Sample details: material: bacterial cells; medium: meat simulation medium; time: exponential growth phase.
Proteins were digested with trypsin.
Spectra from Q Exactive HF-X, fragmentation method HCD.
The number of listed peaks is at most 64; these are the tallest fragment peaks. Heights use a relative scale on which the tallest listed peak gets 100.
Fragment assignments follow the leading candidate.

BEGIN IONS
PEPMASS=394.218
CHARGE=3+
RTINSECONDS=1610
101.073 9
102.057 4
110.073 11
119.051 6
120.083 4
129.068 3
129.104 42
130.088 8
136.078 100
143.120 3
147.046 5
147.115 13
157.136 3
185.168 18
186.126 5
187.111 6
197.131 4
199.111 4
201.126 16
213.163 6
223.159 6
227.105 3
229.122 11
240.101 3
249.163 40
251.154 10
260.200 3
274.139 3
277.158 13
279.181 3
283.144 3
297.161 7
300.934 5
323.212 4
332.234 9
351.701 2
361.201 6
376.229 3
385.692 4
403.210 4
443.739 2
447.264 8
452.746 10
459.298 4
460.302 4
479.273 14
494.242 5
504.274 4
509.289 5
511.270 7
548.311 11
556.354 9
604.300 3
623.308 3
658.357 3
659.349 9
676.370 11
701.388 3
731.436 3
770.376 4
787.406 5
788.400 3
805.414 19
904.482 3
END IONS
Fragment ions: 147.115 y1+ | 332.234 y3+ | 447.264 y4+ | 548.311 y5+ | 676.370 y6+ | 805.414 y7+ | 403.210 y7++ | 904.482 y8+ | 452.746 y8++ | 509.289 y9++ | 277.158 b2+ | 376.229 b3+ | 129.104 y1-H2O+ | 130.088 y1-NH3+ | 658.357 y6-H2O+ | 659.349 y6-NH3+ | 787.406 y7-H2O+ | 443.739 y8-H2O++ | 249.163 a2+ | 185.168 int LV-CO | 186.126 int GK | 201.126 int VE-CO | 213.163 int LV | 229.122 int VE | 101.073 Imm-Q | 102.057 Imm-E | 136.078 Imm-Y
Possible sequences: {"YLVEQTDGKK": "very strong"}
Modified residues: none; Bonds covered: 8 of 9; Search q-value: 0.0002; Residues the ladder does not order: G8-K9